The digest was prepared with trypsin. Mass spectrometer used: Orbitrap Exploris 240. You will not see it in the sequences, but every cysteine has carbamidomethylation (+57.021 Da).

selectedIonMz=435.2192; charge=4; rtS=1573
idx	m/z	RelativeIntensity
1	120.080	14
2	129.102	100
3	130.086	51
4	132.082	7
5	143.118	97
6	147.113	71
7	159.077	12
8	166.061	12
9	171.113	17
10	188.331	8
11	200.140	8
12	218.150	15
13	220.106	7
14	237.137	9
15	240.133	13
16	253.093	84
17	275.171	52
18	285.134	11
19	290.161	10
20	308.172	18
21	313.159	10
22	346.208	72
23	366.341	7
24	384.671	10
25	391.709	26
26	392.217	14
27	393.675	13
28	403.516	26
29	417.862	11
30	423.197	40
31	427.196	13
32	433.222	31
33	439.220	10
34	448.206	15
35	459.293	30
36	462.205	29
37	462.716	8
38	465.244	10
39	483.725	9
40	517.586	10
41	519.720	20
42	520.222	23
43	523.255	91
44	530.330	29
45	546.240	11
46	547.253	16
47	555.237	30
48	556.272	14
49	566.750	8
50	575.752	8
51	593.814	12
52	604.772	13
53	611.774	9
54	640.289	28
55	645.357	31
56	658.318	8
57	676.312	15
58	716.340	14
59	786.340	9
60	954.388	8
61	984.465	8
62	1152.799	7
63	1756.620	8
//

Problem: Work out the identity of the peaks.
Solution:
120.080 Imm-F
129.102 y1-H2O
130.086 y1-NH3
143.118 a2
147.113 y1
171.113 b2
200.140 y2-H2O
218.150 y2
253.093 internal HD
275.171 y3
285.134 internal FH
290.161 b3-H2O
308.172 b3
346.208 y4
391.709 y8²⁺
403.516 b10³⁺
423.197 b4
427.196 b11³⁺
439.220 y12³⁺
459.293 y5
465.244 y9²⁺
523.255 y14³⁺
530.330 y6
547.253 b9²⁺
556.272 y15³⁺
593.814 y11²⁺
604.772 b10²⁺
640.289 b11²⁺
645.357 y7

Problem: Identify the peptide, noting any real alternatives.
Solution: AVHDEKEFHDALAGAK
Estimated probability: 0.99

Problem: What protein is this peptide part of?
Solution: Biotin carboxylase (lpg1829, Q5ZUG9, Legionella pneumophila), residues 193 to 208.